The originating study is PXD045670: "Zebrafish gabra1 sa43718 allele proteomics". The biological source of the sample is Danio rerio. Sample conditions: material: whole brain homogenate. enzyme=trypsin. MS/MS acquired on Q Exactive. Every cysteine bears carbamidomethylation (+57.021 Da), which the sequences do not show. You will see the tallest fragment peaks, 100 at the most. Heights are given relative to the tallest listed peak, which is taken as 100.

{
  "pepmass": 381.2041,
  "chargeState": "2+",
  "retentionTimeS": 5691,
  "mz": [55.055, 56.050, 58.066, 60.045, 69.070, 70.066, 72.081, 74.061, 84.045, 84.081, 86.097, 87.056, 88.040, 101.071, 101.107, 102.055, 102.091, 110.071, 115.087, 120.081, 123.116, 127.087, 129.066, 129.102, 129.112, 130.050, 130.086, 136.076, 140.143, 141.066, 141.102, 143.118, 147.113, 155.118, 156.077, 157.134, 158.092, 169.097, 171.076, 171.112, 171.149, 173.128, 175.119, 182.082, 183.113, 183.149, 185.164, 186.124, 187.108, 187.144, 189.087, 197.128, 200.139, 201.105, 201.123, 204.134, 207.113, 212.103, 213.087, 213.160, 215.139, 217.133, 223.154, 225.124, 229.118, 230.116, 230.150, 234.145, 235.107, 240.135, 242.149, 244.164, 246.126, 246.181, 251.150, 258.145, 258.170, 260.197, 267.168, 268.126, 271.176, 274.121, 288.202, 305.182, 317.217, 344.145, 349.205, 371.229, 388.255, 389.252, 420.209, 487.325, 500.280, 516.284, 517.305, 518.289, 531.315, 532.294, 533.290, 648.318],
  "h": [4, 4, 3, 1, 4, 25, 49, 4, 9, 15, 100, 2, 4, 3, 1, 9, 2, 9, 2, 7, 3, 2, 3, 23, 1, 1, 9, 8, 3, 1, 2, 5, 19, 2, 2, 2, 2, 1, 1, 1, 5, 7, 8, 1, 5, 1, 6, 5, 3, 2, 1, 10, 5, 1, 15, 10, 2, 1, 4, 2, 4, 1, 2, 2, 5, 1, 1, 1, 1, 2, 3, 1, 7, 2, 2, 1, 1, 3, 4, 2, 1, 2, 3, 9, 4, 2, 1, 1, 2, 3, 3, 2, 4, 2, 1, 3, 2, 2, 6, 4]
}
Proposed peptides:
1) IDLDTGK - near certain, 99%
Error: -4.0 ppm; Share of listed intensity explained: 44%; Bond coverage: 6 of 6; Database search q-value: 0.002; Source protein: Small ribosomal subunit protein eS4 (rps4x, Q642H9); Position in protein: 162-168; Measured neutral mass: 760.394 Da; Residues the ladder does not order: none
Explained peaks: 86.097: imm(L/I) | 129.102: y1-18 | 147.113: y1 | 84.081: imm(K-17) | 201.123: a2 | 204.134: y2 | 305.182: y3 | 130.086: y1-17 | 533.290: y5 | 229.118: b2 | 186.124: y2-18 | 74.061: imm(T) | 88.040: imm(D) | 648.318: y6 | 420.209: y4 | 187.108: y2-17 | 344.145: int. DLD | 101.107: imm(K) | 258.145: y5-18(2+)